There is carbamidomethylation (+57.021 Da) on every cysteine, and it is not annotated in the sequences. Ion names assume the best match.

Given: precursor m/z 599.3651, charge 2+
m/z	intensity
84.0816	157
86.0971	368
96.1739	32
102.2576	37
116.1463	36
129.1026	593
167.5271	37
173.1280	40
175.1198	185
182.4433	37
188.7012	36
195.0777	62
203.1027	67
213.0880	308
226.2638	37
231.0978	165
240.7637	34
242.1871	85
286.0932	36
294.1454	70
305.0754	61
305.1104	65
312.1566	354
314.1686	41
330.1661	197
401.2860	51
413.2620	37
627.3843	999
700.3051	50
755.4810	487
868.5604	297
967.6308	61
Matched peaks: 175.1198 y1+ +R, 401.2860 y3+ +LI, 627.3843 y5+ +PE, 755.4810 y6+ +K, 868.5604 y7+ +I, 967.6308 y8+ +V, 231.0978 b2+ +ET, 330.1661 b3+ +V, 213.0880 b2-H2O+, 312.1566 b3-H2O+, 203.1027 a2+, 242.1871 internal IK, 84.0816 K-NH3 immonium, 86.0971 L/I immonium
Rank 1: ETVIKPELIR, confident, 99%
Theoretical neutral mass: 1196.7129 Da
Mass error: +2.3 ppm
Matched intensity: 74%
Bond coverage: 6 of 9
From protein: TATA-binding protein interacting (TIP20) domain-containing protein (SMACR_07972, A0A8S8ZMD9)
Location: 1159-1168
Neutral mass: 1196.716 Da

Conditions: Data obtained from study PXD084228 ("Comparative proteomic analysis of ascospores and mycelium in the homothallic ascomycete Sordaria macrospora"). In terms of species, the sample is from Sordaria macrospora. Sample conditions: genotype: wild type; medium: SWG medium. Digest: trypsin. MS/MS on Q Exactive HF, fragmentation by HCD.